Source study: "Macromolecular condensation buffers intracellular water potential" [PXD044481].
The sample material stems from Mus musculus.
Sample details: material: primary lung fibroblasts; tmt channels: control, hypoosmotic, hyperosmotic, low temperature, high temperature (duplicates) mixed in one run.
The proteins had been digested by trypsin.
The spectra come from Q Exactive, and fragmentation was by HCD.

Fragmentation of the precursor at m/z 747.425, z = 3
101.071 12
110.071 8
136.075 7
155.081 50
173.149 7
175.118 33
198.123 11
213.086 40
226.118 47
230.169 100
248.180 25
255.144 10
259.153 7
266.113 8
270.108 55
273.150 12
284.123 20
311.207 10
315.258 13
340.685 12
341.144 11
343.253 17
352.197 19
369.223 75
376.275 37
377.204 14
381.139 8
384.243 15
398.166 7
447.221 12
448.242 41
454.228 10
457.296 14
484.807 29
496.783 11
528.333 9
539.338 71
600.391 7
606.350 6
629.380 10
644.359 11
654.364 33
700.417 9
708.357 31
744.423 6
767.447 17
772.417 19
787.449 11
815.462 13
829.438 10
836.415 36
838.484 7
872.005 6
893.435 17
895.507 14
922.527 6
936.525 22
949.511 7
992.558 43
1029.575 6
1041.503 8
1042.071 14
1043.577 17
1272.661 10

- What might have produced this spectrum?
  1. (+229.16)-LNATASLEQDK(+229.16)IEPPR, almost certain, 99%

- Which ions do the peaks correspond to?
  imm Q (101.071) | y1 (175.118) | cleaved tag (230.169) | y2-NH3 (255.144) | a1 (315.258) | b1 (343.253) | y3-NH3 (352.197) | y3 (369.223) | b2 (457.296) | y6 2+ (484.807) | b3 (528.333) | K(+229.16)IE internal (600.391) | y8 2+ (606.350) | b4 (629.380) | b5 (700.417) | b6 (787.449) | b11 2+ (815.462) | b12 2+ (872.005) | b13 2+ (936.525) | y15 2+ (949.511) | b8 (1029.575) | b10 (1272.661)
Likely interfering peptide: (+229.16)-M(+15.99)APYQGPDAAPGALDYK(+229.16), charge 3, m/z 747.05; its peaks: y1 (376.275) | b2 (448.242) | y2 (539.338) | y3 (654.364) | b4 (708.357) | y4 (767.447) | b5 (836.415) | y5 (838.484) | b6 (893.435) | y6 (895.507) | y7 (992.558)